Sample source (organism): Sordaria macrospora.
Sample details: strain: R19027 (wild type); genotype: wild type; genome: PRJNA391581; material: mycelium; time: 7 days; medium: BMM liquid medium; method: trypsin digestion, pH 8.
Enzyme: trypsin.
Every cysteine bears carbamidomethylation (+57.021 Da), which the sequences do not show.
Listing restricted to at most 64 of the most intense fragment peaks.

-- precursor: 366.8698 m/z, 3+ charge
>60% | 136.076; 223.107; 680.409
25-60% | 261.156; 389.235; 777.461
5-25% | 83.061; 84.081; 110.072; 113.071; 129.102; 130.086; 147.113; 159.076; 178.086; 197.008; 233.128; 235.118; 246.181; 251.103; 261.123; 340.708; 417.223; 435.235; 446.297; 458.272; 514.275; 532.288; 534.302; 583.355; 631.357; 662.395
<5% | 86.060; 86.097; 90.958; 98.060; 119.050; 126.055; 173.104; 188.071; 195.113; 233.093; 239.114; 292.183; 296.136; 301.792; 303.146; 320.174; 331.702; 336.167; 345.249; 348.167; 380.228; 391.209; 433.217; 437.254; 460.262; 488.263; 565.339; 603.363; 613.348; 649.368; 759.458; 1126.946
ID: ASYPPHTVVK
Confidence in the match: 99%
Formula: C51H79N13O14
Precursor mass error: +0.6 ppm
Share of listed intensity explained: 81%
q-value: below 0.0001
Species: Sordaria macrospora
Observed mass: 1097.588 Da
Residues whose order the peaks leave open: A1-S2
Peak assignments: imm(K-NH3) = 84.081 | imm(H) = 110.072 | y1-H2O = 129.102 | y1-NH3 = 130.086 | imm(Y) = 136.076 | y1 = 147.113 | b2 = 159.076 | int. PP = 195.113 | int. SY-CO = 223.107 | int. SY-H2O = 233.093 | int. YP-CO = 233.128 | int. PH = 235.118 | int. HT = 239.114 | y2 = 246.181 | int. SY = 251.103 | int. YP = 261.123 | y5²⁺ = 292.183 | y6-H2O²⁺ = 331.702 | int. PHT = 336.167 | y6²⁺ = 340.708 | y3 = 345.249 | y7-H2O²⁺ = 380.228 | y7²⁺ = 389.235 | int. PPHT = 433.217 | int. PHTV = 435.235 | y4 = 446.297 | int. PPHTV = 532.288 | int. PHTVV = 534.302 | y5 = 583.355 | int. PPHTVV = 631.357 | y6-H2O = 662.395 | y6 = 680.409 | y7-H2O = 759.458 | y7 = 777.461